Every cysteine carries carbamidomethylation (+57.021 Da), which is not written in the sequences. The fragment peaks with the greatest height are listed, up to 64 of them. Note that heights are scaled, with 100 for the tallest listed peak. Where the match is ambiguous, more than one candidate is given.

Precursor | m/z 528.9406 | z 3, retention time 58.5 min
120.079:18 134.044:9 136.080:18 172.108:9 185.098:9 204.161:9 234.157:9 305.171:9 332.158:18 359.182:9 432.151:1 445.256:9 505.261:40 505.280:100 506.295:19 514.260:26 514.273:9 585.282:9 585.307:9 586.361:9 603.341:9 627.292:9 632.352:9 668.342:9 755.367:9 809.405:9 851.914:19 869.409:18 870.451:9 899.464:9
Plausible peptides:
1) [Acetyl]-AAFLSALNSYPGFGK (85%)
Modifications: acetylation on the N-terminus
Monoisotopic mass: 1583.7984 Da
Mass error: +1.0 ppm
Intensity explained: 51%
Bonds covered: 7 of 14
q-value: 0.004
Annotation: 120.079: imm F | 185.098: b2 | 332.158: b3 | 445.256: b4 | 505.280: y5 | 514.260: b5-H2O | 585.307: b6-H2O | 668.342: y6 | 755.367: y7 | 869.409: y8 | 899.464: b9-H2O

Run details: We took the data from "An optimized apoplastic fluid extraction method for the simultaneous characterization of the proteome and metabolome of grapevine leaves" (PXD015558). Sample: Vitis vinifera. Apoplastic fluid from vacuum-infiltrated leaves; proteins precipitated with ammonium acetate in methanol, separated by 1D gel into two fractions, in-gel trypsin digestion; nanoLC425 Eksigent coupled to a TripleTOF 6600, search against NCBI Vitis vinifera. Recorded for this sample: material: leaf apoplastic fluid; extract: apoplastic proteins, methanol/ammonium acetate precipitated, in-gel trypsin digest. The digest was prepared with trypsin. Mass spectrometer used: TripleTOF 6600.